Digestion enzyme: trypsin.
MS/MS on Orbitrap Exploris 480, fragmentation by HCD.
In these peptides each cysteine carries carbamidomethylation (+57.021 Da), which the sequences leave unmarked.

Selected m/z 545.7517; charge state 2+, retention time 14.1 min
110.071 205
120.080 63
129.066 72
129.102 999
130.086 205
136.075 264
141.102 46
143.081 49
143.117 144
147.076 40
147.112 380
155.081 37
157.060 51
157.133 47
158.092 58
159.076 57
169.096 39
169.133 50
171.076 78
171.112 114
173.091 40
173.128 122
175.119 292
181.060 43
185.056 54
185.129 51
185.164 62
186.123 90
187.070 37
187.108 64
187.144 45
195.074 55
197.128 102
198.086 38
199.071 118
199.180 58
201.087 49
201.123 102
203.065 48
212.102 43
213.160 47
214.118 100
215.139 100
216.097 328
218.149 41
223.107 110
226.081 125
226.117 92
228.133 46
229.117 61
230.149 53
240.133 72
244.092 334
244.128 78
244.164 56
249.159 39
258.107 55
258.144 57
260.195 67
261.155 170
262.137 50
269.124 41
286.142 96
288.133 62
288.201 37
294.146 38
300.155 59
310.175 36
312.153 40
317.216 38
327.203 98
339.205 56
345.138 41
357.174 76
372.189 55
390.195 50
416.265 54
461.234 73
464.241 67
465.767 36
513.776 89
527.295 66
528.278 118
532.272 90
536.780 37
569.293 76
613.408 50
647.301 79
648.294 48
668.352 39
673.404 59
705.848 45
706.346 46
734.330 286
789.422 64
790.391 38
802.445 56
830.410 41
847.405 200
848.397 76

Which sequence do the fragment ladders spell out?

The 2+ precursor ion, m/z 545.7517, has neutral mass 1089.489 Da.

y series, C-terminal residue first, counted from water plus a proton (19.018):
y1 147.112: +128.094 = K
y2 261.155: +114.043 = N
y3 390.195: +129.040 = E
y4 461.234: +71.039 = A
y5 532.272: +71.038 = A
y6 647.301: +115.029 = D
y7 734.330: +87.029 = S
y8 847.405: +113.075 = L/I
Subtract the last y ion from the whole peptide (MH+): 243.09 = perhaps D + Q, or E + N, or G + W (order unknown)

b series, read from the N-terminus, starting from a proton (1.007):
b2 244.092: +243.085 = perhaps D + Q, or E + N, or G + W (order unknown)
b3 357.174: +113.082 = L/I

These steps get as far as [243.085]LSDAAENK, leaving the gaps open. L stands for leucine or isoleucine, which have the same mass.

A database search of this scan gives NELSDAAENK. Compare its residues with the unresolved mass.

NE weighs 243.086, for the gap of 243.085.
The whole peptide comes to 1089.494 Da, against 1089.489 measured.

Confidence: 99%
Marked peaks: y1-H2O (129.10), y1-NH3 (130.09), y1 (147.11), a2 (216.10), b2-H2O (226.08), b2 (244.09), y2-NH3 (244.13), int(DAA) (258.11), y2 (261.16), int(SDAA) (345.14), b3 (357.17), y3-H2O (372.19), y3 (390.20), y4 (461.23), y5 (532.27), y6 (647.30), y7 (734.33), y8 (847.41)